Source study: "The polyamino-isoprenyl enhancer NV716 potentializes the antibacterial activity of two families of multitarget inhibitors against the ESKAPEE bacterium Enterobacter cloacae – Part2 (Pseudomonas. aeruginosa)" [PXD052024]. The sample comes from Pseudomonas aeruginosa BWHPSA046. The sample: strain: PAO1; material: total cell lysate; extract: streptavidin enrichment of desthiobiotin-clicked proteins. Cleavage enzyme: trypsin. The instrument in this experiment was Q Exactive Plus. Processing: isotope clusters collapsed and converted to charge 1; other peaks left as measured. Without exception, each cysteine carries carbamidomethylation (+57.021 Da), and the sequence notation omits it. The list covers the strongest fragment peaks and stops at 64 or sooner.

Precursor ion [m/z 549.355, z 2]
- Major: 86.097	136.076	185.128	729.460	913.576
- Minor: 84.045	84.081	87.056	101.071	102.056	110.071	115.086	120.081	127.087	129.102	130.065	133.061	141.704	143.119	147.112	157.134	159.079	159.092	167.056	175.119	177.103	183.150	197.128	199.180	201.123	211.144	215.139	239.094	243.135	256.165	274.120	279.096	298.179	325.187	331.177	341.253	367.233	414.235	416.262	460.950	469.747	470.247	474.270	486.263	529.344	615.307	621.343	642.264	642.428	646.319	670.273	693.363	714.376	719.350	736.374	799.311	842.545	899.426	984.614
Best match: IAALSILLQR
Estimated confidence: 0.99
Modifications: none
Formula: C50H92N14O13
Explained intensity: 66%
Bonds covered: 8 of 9
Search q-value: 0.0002
From protein: Hydrogen cyanide synthase subunit HcnB (hcnB, Q9I1S2)
Residues: 324-333
Taxon: Pseudomonas aeruginosa
Observed mass: 1096.695 Da
Fragment matches: 175.119 = y1 | 416.262 = y3 | 529.344 = y4 | 642.428 = y5 | 729.460 = y6 | 842.545 = y7 | 913.576 = y8 | 984.614 = y9 | 185.128 = b2 | 256.165 = b3 | 157.134 = a2 | 201.123 = int. LS | 84.045 = immonium Q-NH3 | 86.097 = immonium L/I | 101.071 = immonium Q